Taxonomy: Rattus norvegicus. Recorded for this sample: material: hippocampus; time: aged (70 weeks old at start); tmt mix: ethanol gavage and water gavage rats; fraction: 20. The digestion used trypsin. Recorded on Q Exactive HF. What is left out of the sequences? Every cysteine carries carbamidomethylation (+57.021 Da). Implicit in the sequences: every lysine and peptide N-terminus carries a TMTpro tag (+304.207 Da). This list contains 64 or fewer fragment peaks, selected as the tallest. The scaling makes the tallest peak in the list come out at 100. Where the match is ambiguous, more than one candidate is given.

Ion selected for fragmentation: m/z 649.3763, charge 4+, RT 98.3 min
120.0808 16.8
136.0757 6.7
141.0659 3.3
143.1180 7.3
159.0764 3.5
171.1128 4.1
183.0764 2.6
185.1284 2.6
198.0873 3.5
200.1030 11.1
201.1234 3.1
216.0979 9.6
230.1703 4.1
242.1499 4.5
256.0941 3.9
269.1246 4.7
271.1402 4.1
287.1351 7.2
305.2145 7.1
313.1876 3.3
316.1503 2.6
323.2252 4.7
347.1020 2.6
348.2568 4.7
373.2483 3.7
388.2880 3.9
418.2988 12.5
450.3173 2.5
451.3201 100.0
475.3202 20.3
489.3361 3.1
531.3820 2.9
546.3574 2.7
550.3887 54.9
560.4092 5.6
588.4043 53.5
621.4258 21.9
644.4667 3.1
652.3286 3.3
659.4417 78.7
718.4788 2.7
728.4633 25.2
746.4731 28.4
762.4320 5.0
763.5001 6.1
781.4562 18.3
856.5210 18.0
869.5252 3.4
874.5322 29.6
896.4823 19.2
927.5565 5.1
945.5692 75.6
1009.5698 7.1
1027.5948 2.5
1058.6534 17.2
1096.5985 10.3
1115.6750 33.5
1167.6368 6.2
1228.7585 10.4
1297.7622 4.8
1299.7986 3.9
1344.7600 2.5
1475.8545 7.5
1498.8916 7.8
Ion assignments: 141.0659 [internal-AS-H2O]; 143.1180 [internal-GI-CO]; 159.0764 [internal-AS]; 171.1128 [internal-GI]; 185.1284 [internal-IA]; 198.0873 [internal-SQ-H2O]; 200.1030 [internal-QA]; 201.1234 [internal-SL]; 216.0979 [internal-SQ]; 242.1499 [internal-GIA]; 269.1246 [internal-ASQ-H2O]; 271.1402 [internal-AQA]; 287.1351 [internal-ASQ]; 305.2145 [whole tag]; 313.1876 [internal-QAL]; 316.1503 [internal-SLD]; 347.1020 [internal-DCA]; 418.2988 [b_1]; 451.3201 [y_1]; 475.3202 [b_2]; 550.3887 [y_2]; 560.4092 [a_3]; 588.4043 [b_3]; 621.4258 [y_3]; 659.4417 [b_4]; 718.4788 [a_5]; 728.4633 [b_5-H2O]; 746.4731 [b_5]; 781.4562 [y_4]; 856.5210 [b_6-H2O]; 874.5322 [b_6]; 896.4823 [y_5]; 927.5565 [b_7-H2O]; 945.5692 [b_7]; 1009.5698 [y_6]; 1058.6534 [b_8]; 1096.5985 [y_7]; 1115.6750 [b_9]; 1167.6368 [y_8]; 1228.7585 [b_10]; 1299.7986 [b_11]; 1498.8916 [b_13]
Interpretation: IGIASQALGIAQASLDCAVK
Match confidence: secure
Mods: only the fixed ones | Elemental formula: C101[13C]14H198N26[15N]4O34S | Monoisotopic mass: 2593.4759 Da | Error: +0.1 ppm | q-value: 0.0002 | Source protein: Short-chain specific acyl-CoA dehydrogenase, mitochondrial (Acads, P15651) | Position in protein: 273-292 | Taxon: Rattus norvegicus | Measured neutral mass: 2593.476 Da | Order not shown by the fragments: none